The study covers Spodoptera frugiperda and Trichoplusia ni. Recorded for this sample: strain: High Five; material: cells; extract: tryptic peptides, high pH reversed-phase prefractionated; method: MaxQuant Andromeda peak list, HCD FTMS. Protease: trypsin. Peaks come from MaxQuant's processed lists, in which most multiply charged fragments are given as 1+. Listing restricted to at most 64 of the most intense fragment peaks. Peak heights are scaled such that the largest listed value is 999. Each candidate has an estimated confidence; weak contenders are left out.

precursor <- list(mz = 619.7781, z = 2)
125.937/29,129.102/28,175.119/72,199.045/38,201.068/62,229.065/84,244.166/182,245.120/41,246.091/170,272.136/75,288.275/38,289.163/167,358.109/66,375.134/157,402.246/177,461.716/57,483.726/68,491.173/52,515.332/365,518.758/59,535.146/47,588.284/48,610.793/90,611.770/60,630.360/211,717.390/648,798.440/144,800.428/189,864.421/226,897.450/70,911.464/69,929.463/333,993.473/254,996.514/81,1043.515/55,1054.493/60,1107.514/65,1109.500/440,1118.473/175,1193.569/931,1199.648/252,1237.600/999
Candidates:
1) MNEM[Oxidation]SDLLNR (confidence 0.99)
Modifications: oxidation on M4
Molecular formula: C48H83N15O19S2
Calculated mass: 1237.5431 Da
Precursor mass error: -1.2 ppm
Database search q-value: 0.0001
Protein: Uncharacterized protein LOC113498483 isoform X1 (LOC113498483, A0A7E5W108)
Protein's organism: Trichoplusia ni
Stretches of unproven order: none
Identified fragments: {"y1": 175.119, "y2": 289.163, "y3": 402.246, "y4": 515.332, "y5": 630.360, "y6": 717.390, "y7": 864.421, "y8": 993.473, "y9": 1107.514, "b2": 246.091, "b3": 375.134, "y2-NH3": 272.136, "y7-CH4SO": 800.428, "y9-CH4SO": 1043.515, "b2-NH3": 229.065, "b3-NH3": 358.109}